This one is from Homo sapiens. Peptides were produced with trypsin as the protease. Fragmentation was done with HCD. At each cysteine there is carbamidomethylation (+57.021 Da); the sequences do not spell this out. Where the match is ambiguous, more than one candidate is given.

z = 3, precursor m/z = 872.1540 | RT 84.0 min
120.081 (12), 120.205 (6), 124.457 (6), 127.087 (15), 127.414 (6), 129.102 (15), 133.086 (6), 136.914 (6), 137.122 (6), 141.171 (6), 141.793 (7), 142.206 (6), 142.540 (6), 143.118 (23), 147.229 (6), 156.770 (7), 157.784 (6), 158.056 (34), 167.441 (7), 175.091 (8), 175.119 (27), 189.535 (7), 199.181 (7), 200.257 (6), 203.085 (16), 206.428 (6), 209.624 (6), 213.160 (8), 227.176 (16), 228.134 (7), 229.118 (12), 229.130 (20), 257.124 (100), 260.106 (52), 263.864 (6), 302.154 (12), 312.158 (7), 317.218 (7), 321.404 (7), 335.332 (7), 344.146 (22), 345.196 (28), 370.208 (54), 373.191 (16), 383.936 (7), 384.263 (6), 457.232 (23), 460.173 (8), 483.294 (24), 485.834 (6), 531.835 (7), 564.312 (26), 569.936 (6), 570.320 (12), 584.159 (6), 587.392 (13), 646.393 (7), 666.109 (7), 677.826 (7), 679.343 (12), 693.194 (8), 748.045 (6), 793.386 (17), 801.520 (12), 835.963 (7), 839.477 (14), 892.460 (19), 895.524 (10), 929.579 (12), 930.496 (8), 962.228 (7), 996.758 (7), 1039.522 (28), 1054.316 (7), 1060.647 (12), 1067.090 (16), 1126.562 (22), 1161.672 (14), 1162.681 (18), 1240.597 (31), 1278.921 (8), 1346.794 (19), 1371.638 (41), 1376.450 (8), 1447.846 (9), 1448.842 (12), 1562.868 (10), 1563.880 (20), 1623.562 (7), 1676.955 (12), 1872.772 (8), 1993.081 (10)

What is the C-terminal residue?
Arginine, written R.

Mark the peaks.
175.119  y1 +R
587.392  y5
801.520  y7 +TL
929.579  y8 +Q
1161.672  y10 +TM
1346.794  y12 +GK
1447.846  y13 +T
1562.868  y14 +D
158.056  b1 +(carb)-N
257.124  b2 +V
370.208  b3 +L
483.294  b4 +I
229.130  a2
344.146  int VED
457.232  int IVED
1162.681  y10+i
1448.842  y13+i

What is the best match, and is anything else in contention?
(carb)-NVLIVEDIIDTGKTMQTLLSLVR (prob. 0.99)

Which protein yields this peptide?
Hypoxanthine-guanine phosphoribosyltransferase (HPRT1, P00492), residues 129 to 151.